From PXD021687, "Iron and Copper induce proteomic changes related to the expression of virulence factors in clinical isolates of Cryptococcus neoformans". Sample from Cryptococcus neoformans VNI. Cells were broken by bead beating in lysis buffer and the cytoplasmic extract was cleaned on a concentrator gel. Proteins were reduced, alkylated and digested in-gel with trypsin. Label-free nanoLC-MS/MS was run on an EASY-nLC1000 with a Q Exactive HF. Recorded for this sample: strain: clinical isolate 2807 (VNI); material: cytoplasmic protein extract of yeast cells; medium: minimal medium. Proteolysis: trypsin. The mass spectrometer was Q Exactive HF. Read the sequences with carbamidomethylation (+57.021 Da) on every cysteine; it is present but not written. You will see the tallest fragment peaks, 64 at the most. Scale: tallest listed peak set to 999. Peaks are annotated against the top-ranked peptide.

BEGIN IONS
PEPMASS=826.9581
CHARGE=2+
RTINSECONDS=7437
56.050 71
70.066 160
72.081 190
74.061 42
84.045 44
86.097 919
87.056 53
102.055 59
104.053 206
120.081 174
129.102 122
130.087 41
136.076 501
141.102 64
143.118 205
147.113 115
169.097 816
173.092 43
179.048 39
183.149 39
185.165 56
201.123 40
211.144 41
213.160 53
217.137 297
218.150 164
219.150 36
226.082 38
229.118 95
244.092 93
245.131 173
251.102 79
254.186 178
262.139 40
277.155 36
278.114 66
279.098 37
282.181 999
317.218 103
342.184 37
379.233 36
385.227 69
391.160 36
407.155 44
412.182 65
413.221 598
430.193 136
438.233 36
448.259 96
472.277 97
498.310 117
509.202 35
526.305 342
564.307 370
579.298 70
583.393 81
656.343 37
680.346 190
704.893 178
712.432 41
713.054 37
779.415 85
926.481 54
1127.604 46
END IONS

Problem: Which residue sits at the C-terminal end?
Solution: Lysine, i.e. K.

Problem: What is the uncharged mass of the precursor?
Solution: 1651.902 Da. Working: subtract the proton mass 1.00728 from the m/z, then multiply by 2.

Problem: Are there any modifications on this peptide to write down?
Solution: None to report.

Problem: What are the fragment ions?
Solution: {"y1 +K": 147.113, "y2 +D": 262.139, "y4 +PI": 472.277, "y10": 1127.604, "y10++": 564.307, "y13++ +PAI": 704.893, "b2 +MI": 245.131, "b3 +P": 342.184, "b4 +A": 413.221, "b5 +I": 526.305, "y1-H2O": 129.102, "y1-NH3": 130.087, "a2": 217.137, "a4": 385.227, "a5": 498.310, "PA-CO internal": 141.102, "PA internal": 169.097, "IP-CO internal": 183.149, "SL internal": 201.123, "IP internal": 211.144, "ID internal": 229.118, "IPA internal": 282.181, "PAIP internal": 379.233, "PPFNSL internal": 656.343, "imm P": 70.066, "imm L/I": 86.097, "imm N": 87.056, "imm M": 104.053, "imm F": 120.081}

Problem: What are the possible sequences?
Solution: MIPAIPPFNSLPIDK, probability 99%
Likely interfering peptide: EADKDGDGMIDYNEFVTMMVAK, 3+, precursor 827.03. Ions: y2 218.150, y3 317.218, y4 448.259, y5 579.298, y6 680.346, y7 779.415, y8 926.481